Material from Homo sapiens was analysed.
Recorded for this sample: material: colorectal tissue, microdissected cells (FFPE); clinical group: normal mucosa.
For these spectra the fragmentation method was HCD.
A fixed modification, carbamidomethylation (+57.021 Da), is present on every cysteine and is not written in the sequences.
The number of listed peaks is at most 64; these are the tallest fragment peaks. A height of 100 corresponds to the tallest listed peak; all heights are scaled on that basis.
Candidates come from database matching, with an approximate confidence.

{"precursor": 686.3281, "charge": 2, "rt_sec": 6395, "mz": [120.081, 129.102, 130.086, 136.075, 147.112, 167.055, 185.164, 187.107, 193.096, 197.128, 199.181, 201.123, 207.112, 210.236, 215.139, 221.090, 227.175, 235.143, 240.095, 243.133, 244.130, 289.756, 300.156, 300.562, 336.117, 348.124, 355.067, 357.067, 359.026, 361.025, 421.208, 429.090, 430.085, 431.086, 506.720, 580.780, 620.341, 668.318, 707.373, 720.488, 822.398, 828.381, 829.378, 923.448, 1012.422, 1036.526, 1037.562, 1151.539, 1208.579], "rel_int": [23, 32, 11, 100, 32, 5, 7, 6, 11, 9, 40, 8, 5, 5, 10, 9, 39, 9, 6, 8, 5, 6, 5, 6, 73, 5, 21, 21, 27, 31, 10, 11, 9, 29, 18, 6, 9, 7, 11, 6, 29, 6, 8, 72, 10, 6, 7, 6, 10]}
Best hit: YGDLTDSTCLVK (99%)
Calculated monoisotopic mass: 1370.6388 Da
Matched intensity: 50%
Bonds covered: 8 of 11
Observed mass: 1370.642 Da
Stretches of unproven order: T8-V11
Peak annotations:
136.075	imm Y
336.117	b3
923.448	y8
147.112	y1
129.102	y1-H2O
822.398	y7
707.373	y6
130.086	y1-NH3
193.096	a2
215.139	LT internal
1208.579	y11
620.341	y5
221.090	b2
197.128	LT-H2O internal
1036.526	y9